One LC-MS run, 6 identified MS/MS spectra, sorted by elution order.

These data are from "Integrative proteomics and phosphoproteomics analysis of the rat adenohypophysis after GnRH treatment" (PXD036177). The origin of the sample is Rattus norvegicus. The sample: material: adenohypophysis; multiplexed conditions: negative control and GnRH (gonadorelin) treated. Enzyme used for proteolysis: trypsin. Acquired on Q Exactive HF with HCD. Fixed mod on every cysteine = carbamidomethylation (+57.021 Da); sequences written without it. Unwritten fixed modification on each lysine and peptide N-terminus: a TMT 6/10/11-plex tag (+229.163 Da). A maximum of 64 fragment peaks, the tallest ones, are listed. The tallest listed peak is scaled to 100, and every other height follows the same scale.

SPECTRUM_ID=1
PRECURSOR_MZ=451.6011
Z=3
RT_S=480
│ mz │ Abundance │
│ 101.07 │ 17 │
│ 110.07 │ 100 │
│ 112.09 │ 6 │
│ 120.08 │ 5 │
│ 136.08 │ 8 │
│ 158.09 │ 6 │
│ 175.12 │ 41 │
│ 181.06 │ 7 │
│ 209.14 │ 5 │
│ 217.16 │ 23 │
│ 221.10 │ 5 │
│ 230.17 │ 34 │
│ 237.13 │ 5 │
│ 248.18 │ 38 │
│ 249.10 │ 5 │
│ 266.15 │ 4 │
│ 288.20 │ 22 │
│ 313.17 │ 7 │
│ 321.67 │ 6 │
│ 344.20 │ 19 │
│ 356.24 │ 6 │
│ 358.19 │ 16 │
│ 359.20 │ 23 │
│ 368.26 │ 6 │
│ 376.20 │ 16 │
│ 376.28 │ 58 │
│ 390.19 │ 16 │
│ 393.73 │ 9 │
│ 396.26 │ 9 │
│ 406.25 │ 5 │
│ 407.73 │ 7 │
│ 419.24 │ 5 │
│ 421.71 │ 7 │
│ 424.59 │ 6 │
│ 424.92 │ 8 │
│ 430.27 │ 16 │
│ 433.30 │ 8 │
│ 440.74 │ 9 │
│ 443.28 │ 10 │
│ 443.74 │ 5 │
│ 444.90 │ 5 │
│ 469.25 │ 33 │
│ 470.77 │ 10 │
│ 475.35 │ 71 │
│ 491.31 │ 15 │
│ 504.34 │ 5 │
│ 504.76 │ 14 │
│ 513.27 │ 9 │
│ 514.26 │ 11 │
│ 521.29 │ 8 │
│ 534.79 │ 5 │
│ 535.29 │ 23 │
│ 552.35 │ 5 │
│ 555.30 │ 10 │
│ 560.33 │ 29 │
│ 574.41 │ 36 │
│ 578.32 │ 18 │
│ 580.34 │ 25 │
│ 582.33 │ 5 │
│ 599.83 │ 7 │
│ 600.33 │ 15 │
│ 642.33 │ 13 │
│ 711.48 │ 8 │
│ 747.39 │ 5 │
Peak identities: immonium Q = 101.07; immonium H = 110.07; cleaved tag = 230.17; b(3)^2 = 321.67; y(4)^2 = 356.24; y(1) = 376.28; b(4)^2 = 390.19; precursor-CH4SO^3 = 430.27; y(2) = 475.35; b(2) = 514.26; y(3) = 574.41; b(3)-CH4SO = 578.32; b(3) = 642.33; y(4) = 711.48
Best match: M(+15.99)HQHVVK (99%)
Precursor error: +1.1 ppm; Matched intensity: 41%; Bonds covered: 5 of 6; Taxon: Rattus norvegicus; Observed mass: 1351.781 Da

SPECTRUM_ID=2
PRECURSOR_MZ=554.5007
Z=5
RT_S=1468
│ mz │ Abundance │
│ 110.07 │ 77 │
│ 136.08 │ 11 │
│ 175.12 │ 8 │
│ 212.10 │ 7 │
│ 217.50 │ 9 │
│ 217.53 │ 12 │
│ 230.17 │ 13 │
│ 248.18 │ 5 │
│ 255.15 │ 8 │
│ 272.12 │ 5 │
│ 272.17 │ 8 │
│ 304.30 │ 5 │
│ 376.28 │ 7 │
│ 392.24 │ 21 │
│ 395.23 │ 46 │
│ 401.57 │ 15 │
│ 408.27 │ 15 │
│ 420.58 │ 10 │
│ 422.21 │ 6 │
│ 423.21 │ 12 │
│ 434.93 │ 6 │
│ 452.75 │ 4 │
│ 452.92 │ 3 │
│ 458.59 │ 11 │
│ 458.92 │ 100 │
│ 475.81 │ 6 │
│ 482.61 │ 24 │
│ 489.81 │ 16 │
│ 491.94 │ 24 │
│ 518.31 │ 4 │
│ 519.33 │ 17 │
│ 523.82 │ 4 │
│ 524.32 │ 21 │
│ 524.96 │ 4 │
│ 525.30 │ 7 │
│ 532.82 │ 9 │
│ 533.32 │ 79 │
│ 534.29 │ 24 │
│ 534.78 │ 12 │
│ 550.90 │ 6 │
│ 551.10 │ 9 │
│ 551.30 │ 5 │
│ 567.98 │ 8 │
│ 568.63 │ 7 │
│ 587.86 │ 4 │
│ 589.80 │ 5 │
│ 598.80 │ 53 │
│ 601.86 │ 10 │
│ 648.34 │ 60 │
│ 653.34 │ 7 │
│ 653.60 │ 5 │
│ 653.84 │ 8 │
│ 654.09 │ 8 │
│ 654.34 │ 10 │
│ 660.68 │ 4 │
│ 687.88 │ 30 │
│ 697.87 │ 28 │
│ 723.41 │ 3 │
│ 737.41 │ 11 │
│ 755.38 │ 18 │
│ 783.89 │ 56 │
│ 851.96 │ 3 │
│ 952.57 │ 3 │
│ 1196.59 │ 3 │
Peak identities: immonium H = 110.07; immonium Y = 136.08; y(1) = 175.12; cleaved tag = 230.17; y(2)-NH3 = 255.15; int. GDV = 272.12; y(2) = 272.17; y(4)^2 = 395.23; b(6)^3 = 401.57; b(3)^2 = 408.27; b(7)^3 = 420.58; y(5)^2 = 452.75; b(8)^3 = 458.92; b(4)^2 = 489.81; b(9)^3 = 491.94; b(5)-H2O^2 = 524.32; b(10)^3 = 524.96; b(10)^3 isotope = 525.30; b(5)^2 = 533.32; y(6)^2 = 534.29; precursor-H2O^5 = 550.90; precursor-NH3^5 = 551.10; precursor-NH3^5 isotope = 551.30; b(11)^3 = 567.98; y(7)-H2O^2 = 589.80; y(7)^2 = 598.80; b(6)^2 = 601.86; y(8)^2 = 648.34; b(13)^3 = 660.68; b(8)^2 = 687.88; y(9)^2 = 697.87; b(9)^2 = 737.41; y(10)^2 = 755.38; y(11)^2 = 783.89; y(7) = 1196.59
Best match: KVEYSHGDVVEYDCKPR (99%)
Precursor error: +3.6 ppm; Matched intensity: 77%; Bonds covered: 13 of 16; Taxon: Rattus norvegicus; Observed mass: 2767.467 Da

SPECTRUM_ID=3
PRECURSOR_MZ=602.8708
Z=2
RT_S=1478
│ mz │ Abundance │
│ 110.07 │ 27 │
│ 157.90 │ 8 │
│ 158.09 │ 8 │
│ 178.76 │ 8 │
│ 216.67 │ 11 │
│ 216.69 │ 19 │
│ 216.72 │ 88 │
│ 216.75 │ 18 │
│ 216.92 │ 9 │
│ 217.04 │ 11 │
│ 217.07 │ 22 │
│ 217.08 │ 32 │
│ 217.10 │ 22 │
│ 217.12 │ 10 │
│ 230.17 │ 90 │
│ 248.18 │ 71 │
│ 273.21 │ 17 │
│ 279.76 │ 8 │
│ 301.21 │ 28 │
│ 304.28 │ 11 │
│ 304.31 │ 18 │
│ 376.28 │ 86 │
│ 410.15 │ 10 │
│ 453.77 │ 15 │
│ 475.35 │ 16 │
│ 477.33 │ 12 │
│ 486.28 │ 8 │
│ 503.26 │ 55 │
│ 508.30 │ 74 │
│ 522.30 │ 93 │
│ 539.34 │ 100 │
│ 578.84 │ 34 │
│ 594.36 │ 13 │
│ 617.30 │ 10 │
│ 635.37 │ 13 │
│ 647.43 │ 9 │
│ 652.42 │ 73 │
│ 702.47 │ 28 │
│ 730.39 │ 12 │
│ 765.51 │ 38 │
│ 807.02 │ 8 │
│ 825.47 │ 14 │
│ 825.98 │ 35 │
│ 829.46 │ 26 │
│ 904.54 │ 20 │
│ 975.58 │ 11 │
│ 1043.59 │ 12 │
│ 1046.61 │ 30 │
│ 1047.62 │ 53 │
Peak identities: cleaved tag = 230.17; a(1) = 273.21; b(1) = 301.21; y(1) = 376.28; y(2) = 475.35; b(3) = 503.26; precursor-NH3^2 = 594.36; b(4) = 617.30; y(4) = 702.47; b(5) = 730.39; b(6) = 829.46; y(6) = 904.54
Best match: ASDNLVK (99%)
Precursor error: +3.5 ppm; Matched intensity: 28%; Bonds covered: 5 of 6; Observed mass: 1203.727 Da

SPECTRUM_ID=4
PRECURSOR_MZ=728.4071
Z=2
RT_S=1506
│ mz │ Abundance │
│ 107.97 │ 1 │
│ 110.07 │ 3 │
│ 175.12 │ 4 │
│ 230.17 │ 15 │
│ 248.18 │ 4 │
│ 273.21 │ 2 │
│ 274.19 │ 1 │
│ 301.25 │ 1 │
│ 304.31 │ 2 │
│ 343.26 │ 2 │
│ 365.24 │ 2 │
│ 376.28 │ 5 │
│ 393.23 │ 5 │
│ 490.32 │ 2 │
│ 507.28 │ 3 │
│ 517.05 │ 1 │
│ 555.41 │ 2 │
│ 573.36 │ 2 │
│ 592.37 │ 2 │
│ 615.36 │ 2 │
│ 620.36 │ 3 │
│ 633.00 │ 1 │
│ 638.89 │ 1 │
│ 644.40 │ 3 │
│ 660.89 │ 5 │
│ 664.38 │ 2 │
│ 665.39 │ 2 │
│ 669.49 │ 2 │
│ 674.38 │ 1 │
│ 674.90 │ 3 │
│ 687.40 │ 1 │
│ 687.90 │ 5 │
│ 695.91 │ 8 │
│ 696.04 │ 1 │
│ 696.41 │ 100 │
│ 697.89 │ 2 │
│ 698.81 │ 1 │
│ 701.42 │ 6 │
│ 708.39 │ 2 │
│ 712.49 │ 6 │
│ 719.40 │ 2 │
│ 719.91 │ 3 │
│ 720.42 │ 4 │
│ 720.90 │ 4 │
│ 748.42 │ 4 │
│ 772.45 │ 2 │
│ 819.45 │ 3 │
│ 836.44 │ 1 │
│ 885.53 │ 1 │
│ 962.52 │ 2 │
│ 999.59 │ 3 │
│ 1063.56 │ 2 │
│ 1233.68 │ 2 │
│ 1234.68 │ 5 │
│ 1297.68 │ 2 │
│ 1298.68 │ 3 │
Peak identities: cleaved tag = 230.17; a(1) = 365.24; y(1) = 376.28; b(1) = 393.23; y(2) = 490.32; b(2) = 507.28; y(3)-CH4SO = 573.36; a(3) = 592.37; b(3) = 620.36; precursor-CH4SO^2 = 696.41; y(4) = 708.39; precursor-H2O^2 = 719.40; precursor-H2O^2 isotope = 719.91; b(4) = 748.42; y(5)-CH4SO = 772.45; b(5) = 819.45; y(5) = 836.44; y(6)-CH4SO = 885.53; y(7) = 1063.56
Best match: YNLQAM(+15.99)NK (90%)
Precursor error: +2.7 ppm; Matched intensity: 62%; Bonds covered: 7 of 7; Taxon: Rattus norvegicus; Observed mass: 1454.800 Da

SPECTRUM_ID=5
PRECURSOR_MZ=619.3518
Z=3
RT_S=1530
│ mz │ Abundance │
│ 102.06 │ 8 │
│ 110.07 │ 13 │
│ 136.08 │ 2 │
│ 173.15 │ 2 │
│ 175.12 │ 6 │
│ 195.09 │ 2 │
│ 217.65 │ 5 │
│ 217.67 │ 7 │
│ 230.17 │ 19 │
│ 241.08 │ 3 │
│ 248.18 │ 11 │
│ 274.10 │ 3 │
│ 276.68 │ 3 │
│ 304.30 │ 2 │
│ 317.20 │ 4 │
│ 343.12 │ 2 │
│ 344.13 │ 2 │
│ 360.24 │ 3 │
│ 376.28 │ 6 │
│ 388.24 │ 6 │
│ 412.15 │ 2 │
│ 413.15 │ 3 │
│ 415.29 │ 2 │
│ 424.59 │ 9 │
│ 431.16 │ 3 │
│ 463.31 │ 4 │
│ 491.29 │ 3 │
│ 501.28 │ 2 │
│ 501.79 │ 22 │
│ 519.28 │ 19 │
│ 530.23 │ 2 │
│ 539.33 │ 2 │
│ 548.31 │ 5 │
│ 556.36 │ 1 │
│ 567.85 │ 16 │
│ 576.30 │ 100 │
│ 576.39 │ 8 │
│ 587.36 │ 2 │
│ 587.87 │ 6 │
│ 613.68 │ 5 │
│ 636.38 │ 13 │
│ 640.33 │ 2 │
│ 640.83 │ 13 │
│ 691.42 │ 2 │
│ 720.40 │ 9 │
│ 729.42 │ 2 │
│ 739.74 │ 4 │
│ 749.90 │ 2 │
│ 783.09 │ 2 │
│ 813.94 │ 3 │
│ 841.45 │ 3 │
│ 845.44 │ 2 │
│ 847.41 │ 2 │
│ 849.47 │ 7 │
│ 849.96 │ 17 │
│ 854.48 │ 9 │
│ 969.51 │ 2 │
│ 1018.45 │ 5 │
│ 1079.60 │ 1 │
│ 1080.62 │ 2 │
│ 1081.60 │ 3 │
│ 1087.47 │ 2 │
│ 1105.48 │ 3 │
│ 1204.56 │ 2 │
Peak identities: immonium E = 102.06; immonium Y = 136.08; cleaved tag = 230.17; y(1) = 376.28; y(2) = 463.31; b(5)^2 = 501.79; y(3) = 576.39; precursor-NH3^3 = 613.68; b(7)^2 = 640.83; y(4) = 691.42; y(5) = 854.48; y(6) = 969.51
Best match: GNKEDYDLSK (99%)
Precursor error: +2.1 ppm; Matched intensity: 23%; Bonds covered: 6 of 9; Taxon: Rattus norvegicus; Observed mass: 1855.034 Da

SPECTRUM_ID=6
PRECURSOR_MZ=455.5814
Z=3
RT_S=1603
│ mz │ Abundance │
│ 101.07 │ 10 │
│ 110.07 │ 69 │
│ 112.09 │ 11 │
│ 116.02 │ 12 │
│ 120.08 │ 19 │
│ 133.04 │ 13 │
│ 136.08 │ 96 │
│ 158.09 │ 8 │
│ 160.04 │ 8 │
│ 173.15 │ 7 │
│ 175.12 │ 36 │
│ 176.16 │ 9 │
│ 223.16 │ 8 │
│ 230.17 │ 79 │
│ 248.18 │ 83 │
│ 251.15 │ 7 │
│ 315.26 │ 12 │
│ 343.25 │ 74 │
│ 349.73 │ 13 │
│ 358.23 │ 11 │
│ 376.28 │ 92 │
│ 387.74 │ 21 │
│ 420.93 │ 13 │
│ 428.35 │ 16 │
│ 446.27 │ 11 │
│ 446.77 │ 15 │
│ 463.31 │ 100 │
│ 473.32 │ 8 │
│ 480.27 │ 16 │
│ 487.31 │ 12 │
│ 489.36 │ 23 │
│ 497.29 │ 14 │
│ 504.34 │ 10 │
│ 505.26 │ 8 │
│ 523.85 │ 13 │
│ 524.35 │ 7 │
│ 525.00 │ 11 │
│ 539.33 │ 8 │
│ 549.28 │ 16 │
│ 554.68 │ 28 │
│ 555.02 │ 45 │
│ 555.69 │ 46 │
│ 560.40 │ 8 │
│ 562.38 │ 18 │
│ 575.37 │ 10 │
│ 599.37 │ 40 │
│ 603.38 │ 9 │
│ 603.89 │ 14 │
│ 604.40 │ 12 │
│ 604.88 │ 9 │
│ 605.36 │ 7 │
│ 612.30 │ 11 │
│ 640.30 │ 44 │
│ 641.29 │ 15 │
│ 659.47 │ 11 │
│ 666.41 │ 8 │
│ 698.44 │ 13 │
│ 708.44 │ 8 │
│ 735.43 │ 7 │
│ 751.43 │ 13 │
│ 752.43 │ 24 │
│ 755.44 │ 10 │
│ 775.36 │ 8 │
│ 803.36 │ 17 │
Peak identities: immonium C(cam) = 133.04; immonium Y = 136.08; y(2)-H2O^2 = 223.16; cleaved tag = 230.17; y(1) = 376.28; y(2) = 463.31; b(2) = 480.27; y(3) = 562.38; a(3) = 612.30; b(3) = 640.30; a(4) = 775.36; b(4) = 803.36
Best match: SYCYVSK (95%)
Precursor error: +0.9 ppm; Matched intensity: 35%; Bonds covered: 5 of 6; Taxon: Rattus norvegicus; Observed mass: 1363.722 Da